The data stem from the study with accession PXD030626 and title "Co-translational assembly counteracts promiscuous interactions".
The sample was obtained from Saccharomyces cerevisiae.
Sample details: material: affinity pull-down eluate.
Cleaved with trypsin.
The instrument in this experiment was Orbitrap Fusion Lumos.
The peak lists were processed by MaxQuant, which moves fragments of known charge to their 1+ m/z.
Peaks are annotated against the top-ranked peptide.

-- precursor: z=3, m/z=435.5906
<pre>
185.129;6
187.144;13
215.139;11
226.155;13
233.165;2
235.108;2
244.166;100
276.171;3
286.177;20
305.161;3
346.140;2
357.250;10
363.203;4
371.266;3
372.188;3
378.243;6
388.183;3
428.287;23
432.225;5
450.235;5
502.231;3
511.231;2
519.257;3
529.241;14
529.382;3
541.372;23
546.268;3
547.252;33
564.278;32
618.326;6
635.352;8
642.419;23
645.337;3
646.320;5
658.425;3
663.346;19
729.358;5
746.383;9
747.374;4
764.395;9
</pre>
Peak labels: IA internal at 185.129; TI-CO internal at 187.144; TI internal at 215.139; y2-H2O at 226.155; FS internal at 235.108; y2 at 244.166; b2 at 276.171; TIA internal at 286.177; y3 at 357.250; b3 at 363.203; SSNV internal at 388.183; y4 at 428.287; b4-H2O at 432.225; b4 at 450.235; y5 at 541.372; b5-H2O at 546.268; b5-NH3 at 547.252; b5 at 564.278; a6 at 635.352; y6 at 642.419; b6-H2O at 645.337; b6-NH3 at 646.320; b6 at 663.346; b7-H2O at 746.383; b7-NH3 at 747.374; b7 at 764.395
ID: KFSSNVTIAIPK, probability 99%
Modified residues: none
Molecular formula: C60H101N15O17
Theoretical neutral mass: 1303.7500 Da
Precursor error: -0.0 ppm
Bonds covered: 9 of 11
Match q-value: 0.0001
Measured neutral mass: 1303.750 Da